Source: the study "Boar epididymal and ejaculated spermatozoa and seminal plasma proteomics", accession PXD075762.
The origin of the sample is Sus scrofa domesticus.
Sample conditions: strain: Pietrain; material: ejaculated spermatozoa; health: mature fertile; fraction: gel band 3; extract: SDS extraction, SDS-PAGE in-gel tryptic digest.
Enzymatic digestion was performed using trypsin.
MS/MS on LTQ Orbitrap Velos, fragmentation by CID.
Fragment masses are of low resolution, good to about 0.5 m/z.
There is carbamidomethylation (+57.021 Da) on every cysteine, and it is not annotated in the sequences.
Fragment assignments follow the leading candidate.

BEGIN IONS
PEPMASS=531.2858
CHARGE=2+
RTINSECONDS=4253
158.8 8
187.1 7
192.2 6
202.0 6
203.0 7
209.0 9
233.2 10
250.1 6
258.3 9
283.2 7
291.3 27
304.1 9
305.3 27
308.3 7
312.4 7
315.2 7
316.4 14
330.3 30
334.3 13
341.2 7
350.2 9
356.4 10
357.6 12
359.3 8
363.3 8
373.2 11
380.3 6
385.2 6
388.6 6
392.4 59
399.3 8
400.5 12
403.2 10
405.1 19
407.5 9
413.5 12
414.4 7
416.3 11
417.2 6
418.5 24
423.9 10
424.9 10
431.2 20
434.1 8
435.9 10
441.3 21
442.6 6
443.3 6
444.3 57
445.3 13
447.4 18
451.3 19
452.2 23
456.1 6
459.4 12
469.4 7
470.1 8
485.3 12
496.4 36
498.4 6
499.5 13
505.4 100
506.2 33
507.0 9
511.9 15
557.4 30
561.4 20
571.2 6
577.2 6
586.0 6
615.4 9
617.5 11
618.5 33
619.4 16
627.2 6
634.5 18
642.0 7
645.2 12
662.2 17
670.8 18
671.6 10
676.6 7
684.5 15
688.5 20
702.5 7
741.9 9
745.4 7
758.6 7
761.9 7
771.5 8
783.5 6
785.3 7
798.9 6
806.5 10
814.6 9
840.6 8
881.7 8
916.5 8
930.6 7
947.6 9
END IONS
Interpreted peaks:
505.4 y5
392.4 y4
444.3 b5
618.5 y6
557.4 b6
291.3 y3
447.4 y9²⁺
619.4 y6 M+1
316.4 b3
445.3 b5 M+1
373.2 b4
771.5 b8
840.6 b9-H2O
Likeliest peptide: [-17.0265]-QGFGALITSGK
How sure: probable
Elemental formula: C48H76N12O15
Calculated mass: 1060.5553 Da
Precursor error: +1.6 ppm
Matched intensity: 29%
Bond coverage: 7 of 10
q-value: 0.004
Precursor neutral mass: 1060.557 Da
Stretches of unproven order: Q1-G2, S9-K11